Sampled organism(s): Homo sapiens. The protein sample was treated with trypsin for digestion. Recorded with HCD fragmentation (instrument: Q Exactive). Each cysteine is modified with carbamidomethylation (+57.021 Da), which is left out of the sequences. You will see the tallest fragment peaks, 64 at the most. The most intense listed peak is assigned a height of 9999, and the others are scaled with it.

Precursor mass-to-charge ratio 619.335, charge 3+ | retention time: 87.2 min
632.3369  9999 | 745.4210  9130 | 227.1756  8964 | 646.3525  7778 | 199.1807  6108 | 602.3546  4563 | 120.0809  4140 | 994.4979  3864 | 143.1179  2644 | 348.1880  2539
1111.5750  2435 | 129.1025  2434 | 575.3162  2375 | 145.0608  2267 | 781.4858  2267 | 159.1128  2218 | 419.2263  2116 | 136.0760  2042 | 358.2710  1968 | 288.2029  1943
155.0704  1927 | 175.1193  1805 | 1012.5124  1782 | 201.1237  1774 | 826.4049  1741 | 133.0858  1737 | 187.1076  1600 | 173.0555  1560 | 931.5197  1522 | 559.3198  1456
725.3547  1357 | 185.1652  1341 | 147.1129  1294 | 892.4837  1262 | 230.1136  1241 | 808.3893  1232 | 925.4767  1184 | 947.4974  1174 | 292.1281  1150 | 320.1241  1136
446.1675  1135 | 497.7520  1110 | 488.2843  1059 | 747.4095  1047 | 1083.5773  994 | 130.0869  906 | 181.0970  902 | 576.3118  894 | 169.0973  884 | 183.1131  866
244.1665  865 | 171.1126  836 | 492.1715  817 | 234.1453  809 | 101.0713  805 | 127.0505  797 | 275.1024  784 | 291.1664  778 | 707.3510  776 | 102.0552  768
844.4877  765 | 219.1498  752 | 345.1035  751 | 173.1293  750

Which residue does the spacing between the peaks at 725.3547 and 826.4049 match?
For a gap of 101.0502, the match is threonine (T), with residue mass 101.0477.

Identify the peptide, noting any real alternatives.
EVRPQDTVSVIGGVAGGSK
Assignment confidence: almost certain, 99%
Runners-up: none

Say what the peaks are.
101.0713 [imm Q], 102.0552 [a1], 129.1025 [y1-H2O], 130.0869 [y1-NH3], 147.1129 [y1], 201.1237 [a2], 234.1453 [y2], 291.1664 [y3], 348.1880 [y4], 419.2263 [y5], 497.7520 [b9-H2O++], 575.3162 [y7], 632.3369 [y8], 707.3510 [b6-H2O], 725.3547 [b6], 745.4210 [y9], 808.3893 [b7-H2O], 826.4049 [b7], 844.4877 [y10], 925.4767 [b8], 931.5197 [y11], 994.4979 [b9-H2O], 1012.5124 [b9], 1083.5773 [a10], 1111.5750 [b10]